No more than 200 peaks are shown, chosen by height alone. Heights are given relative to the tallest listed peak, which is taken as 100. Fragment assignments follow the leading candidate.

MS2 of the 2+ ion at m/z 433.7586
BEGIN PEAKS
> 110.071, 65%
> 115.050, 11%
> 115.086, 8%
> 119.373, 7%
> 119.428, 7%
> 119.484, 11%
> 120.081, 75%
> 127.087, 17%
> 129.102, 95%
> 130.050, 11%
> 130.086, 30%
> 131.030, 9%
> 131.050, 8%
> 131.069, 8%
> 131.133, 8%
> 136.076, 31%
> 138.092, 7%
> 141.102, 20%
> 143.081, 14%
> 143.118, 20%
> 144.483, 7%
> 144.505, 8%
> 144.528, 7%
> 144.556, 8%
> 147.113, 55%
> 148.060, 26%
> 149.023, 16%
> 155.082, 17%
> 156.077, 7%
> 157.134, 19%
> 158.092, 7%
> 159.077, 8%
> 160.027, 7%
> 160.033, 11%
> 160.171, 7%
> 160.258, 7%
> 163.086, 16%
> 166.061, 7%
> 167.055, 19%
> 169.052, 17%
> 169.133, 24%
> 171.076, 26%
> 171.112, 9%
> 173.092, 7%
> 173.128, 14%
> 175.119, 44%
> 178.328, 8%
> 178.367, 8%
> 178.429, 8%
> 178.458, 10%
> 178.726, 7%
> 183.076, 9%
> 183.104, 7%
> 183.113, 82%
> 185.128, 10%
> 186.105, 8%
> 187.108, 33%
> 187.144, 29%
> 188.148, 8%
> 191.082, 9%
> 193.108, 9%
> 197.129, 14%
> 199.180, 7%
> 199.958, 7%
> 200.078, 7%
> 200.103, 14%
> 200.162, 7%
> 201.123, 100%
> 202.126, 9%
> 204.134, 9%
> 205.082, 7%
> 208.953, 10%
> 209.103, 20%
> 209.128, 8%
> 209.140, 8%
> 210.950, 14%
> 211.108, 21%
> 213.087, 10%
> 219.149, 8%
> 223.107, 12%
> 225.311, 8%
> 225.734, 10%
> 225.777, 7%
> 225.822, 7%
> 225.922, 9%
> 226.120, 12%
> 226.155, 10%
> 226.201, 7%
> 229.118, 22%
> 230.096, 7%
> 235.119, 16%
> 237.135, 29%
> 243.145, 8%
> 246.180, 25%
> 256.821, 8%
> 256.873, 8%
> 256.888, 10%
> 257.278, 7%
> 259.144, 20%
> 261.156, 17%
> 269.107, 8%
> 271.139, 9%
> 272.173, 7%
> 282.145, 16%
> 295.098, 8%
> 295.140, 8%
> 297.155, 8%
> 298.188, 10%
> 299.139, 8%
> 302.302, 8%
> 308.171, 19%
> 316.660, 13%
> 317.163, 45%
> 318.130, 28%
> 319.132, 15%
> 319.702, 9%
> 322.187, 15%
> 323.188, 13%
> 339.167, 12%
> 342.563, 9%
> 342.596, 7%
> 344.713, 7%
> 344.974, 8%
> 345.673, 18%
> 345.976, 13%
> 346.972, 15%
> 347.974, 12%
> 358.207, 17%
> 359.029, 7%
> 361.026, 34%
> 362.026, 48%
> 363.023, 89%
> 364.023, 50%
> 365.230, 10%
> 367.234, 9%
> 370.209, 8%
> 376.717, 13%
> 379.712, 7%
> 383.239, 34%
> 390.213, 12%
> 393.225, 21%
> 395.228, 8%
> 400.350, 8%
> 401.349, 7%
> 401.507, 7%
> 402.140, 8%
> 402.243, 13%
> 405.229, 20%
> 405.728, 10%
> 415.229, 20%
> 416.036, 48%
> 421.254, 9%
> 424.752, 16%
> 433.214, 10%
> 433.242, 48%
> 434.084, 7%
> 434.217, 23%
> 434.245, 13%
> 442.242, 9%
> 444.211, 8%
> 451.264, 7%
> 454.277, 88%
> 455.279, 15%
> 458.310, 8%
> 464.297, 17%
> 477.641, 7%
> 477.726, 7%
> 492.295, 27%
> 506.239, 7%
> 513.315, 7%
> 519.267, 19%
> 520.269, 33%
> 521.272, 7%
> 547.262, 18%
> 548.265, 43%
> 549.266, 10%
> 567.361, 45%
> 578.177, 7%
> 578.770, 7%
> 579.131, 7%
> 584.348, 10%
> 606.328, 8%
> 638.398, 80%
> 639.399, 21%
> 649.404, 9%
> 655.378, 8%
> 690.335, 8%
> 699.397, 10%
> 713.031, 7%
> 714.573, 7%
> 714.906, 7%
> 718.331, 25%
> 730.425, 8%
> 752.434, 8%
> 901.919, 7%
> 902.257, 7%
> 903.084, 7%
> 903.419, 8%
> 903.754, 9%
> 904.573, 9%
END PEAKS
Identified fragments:
147.113 y1
246.180 y2
383.239 y3
454.277 y4
567.361 y5
638.398 y6
319.702 y6++
229.118 b2
129.102 y1-H2O
130.086 y1-NH3
365.230 y3-H2O
211.108 b2-H2O
282.145 b3-H2O
395.228 b4-H2O
201.123 a2
424.752 precursor-H2O++
308.171 internal AHV
322.187 internal LAH
393.225 internal ALAH
421.254 internal LAHV
110.071 immonium H
202.126 a2 M+1
455.279 y4 M+1
639.399 y6 M+1
Suggested sequence: EVALAHVK, probability 99%
Mods: none | Calculated monoisotopic mass: 865.5022 Da | Mass error: +0.6 ppm | Bonds covered: 6 of 7

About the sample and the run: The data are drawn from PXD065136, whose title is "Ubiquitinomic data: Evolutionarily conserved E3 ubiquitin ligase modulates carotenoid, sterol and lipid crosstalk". Source species: Phaffia rhodozyma. Sample details: strain: CBS 6938; genotype: wild type; material: cells; time: 12 h culture; extract: K-ε-GG ubiquitin remnant peptide enrichment. Proteins were cut into peptides with trypsin. For these measurements the instrument was Q Exactive HF-X and fragmentation was done by HCD.